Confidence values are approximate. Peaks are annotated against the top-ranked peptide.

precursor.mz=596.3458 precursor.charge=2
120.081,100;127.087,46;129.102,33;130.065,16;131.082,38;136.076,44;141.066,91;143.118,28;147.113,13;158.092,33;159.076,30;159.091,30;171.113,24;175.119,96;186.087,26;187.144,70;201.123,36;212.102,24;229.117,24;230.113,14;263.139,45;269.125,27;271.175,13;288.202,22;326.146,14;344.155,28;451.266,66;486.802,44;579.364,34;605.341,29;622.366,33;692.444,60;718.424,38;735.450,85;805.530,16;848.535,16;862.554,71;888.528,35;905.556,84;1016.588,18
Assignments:
175.12	y1
288.20	y2
451.27	y3
622.37	y4
735.45	y5
848.54	y6
905.56	y7
159.08	b2
344.16	b4
158.09	y1-NH3
271.18	y2-NH3
605.34	y4-NH3
718.42	y5-NH3
888.53	y7-NH3
1016.59	y8-NH3
141.07	b2-H2O
269.13	b3-H2O
326.15	b4-H2O
131.08	a2
143.12	internal-GI-CO
171.11	internal-GI
186.09	internal-QG
212.10	internal-TQ-H2O
230.11	internal-TQ
136.08	Y immonium
Best candidate: GTQGILK[Carbamyl]YLR, probability 90%
Mods: carbamylation on K7
Formula: C53H90N16O15
Mass error: -0.1 ppm
Explained intensity: 60%
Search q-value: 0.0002
Measured neutral mass: 1190.677 Da

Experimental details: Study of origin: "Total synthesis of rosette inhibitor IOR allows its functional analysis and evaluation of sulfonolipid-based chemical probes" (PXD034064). Digestion protease: trypsin.